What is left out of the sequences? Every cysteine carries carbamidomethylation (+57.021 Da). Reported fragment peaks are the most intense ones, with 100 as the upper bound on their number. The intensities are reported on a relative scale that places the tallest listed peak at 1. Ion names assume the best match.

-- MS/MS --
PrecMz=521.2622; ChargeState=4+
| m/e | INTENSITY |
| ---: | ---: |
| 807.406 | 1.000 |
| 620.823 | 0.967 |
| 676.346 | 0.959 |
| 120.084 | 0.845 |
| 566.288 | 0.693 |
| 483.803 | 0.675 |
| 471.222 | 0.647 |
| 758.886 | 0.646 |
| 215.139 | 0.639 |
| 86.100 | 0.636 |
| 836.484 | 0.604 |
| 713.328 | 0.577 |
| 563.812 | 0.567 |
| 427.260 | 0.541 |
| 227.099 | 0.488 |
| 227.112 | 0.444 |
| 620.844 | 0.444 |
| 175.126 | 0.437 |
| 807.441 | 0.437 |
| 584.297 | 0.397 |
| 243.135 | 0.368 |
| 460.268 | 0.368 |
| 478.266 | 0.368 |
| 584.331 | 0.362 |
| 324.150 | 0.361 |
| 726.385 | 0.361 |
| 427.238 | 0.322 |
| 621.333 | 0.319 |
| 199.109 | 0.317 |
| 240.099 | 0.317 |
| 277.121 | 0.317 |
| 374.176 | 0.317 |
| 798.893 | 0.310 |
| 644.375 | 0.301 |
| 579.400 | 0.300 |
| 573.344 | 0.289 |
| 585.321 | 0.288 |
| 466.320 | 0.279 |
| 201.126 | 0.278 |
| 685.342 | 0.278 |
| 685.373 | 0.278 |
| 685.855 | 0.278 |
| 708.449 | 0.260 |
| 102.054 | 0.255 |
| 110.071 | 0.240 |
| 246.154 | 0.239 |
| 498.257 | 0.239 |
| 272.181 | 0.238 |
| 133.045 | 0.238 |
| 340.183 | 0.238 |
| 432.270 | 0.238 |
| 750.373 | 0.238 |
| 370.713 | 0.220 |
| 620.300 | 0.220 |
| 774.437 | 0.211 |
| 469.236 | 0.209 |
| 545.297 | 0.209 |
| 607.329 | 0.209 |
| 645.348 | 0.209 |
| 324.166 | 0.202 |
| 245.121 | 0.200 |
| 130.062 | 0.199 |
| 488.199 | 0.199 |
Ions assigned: imm E at 102.05 | a2 at 215.14 | b2 at 243.14 | y2 at 246.15 | b3 at 340.18 | y7++ at 370.71 | y8++ at 427.26 | b4 at 469.24 | internal PEPF at 471.22 | y9++ at 483.80 | y10++ at 563.81 | b5 at 566.29 | y11++ at 620.82 | y12-H2O++ at 676.35 | y12++ at 685.34 | y13-NH3++ at 750.37 | y13++ at 758.89 | y14-NH3++ at 798.89 | y14++ at 807.41 | y8-NH3 at 836.48
Proposed peptide: IEPEPFENCLLRPGSPAR - 99%
Mods: only the fixed ones | Explained intensity: 42% | Observed mass: 2081.020 Da | Residues whose order the peaks leave open: I1-E2, R12-P16, A17-R18

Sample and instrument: The sample was sourced from Homo sapiens. Tryptic digest of 4 µg cell lysate injected directly on a 2 m, 100 µm i.d. monolithic silica C18 capillary column; 8 h gradient at 500 nL/min; TripleTOF 5600; UniProt search, 1% FDR. Peptides were produced with trypsin as the protease. The instrument was TripleTOF 5600.